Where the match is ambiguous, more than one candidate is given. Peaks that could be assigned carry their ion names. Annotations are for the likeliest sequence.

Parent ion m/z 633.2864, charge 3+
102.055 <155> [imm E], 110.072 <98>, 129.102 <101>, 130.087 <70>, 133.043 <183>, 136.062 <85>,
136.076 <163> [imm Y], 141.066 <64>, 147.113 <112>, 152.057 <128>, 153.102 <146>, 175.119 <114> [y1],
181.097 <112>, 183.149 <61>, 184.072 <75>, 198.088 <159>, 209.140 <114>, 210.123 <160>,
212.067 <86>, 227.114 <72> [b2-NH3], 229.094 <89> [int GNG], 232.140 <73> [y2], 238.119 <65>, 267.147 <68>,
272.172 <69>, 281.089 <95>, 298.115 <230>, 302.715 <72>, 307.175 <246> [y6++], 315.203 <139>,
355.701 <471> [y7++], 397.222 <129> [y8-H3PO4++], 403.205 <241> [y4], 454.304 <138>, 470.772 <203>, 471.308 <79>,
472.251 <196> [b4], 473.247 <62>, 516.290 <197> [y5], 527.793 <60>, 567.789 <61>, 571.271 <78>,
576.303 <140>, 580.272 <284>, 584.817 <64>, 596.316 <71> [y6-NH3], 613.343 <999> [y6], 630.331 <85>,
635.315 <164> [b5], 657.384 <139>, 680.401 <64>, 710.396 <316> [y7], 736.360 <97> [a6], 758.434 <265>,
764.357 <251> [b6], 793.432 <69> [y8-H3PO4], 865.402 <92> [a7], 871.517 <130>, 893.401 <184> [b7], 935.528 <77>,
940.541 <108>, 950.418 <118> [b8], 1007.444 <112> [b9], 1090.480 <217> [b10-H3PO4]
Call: SRVEYEEGGT(+79.97)PPLGNGR
Conf.: 99%
Precursor error: +0.3 ppm | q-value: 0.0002 | Organism: Neurospora crassa | Precursor neutral mass: 1896.837 Da

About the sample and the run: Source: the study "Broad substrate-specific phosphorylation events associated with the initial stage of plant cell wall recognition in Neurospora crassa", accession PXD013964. Sample: Neurospora crassa. Cleaved with trypsin. Tandem mass spectra were obtained on Q Exactive.